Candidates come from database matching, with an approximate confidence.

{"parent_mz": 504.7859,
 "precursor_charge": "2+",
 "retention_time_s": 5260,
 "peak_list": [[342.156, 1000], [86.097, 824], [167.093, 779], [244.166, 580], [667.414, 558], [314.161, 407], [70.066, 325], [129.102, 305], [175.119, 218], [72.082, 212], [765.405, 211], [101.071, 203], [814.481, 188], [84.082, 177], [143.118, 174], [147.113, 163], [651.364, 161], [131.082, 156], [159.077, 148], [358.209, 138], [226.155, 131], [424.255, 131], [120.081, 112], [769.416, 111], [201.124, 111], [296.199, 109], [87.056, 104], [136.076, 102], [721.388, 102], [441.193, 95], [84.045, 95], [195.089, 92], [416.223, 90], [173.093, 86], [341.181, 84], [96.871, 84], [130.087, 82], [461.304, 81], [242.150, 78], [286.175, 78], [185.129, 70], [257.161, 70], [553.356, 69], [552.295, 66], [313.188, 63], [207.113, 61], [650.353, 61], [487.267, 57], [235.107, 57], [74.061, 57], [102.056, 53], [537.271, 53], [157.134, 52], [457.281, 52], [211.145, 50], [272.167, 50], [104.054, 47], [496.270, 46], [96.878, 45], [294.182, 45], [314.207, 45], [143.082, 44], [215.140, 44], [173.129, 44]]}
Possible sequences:
  H[+57.0215]FPLVNPK: 0.55
  [+57.0215]-HFPLVNPK: 0.35
Positional isomers that this scan does not fully resolve.
Observed mass: 1007.557 Da
Fragment assignments (first sequence):
- P immonium, 70.066
- V immonium, 72.082
- K-17 immonium, 84.082
- L/I immonium, 86.097
- N immonium, 87.056
- F immonium, 120.081
- y1-18, 129.102
- y1-17, 130.087
- y1, 147.113
- a1, 167.093
- internal-PL, 211.145
- y2-18, 226.155
- y2, 244.166
- a2, 314.161
- y3-17, 341.181
- b2, 342.156
- y3, 358.209
- internal-PLVN, 424.255
- y4, 457.281
- p-17^2, 496.270
- b4, 552.295
- b5, 651.364
- y6, 667.414
- b6, 765.405
- y7, 814.481

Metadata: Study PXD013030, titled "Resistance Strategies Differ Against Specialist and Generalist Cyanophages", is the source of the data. Conditions of this sample: organism: Synechococcus; treatment: cyanophage infection. The proteins underwent trypsin digestion. Tandem mass spectra were obtained on Q Exactive by means of HCD fragmentation.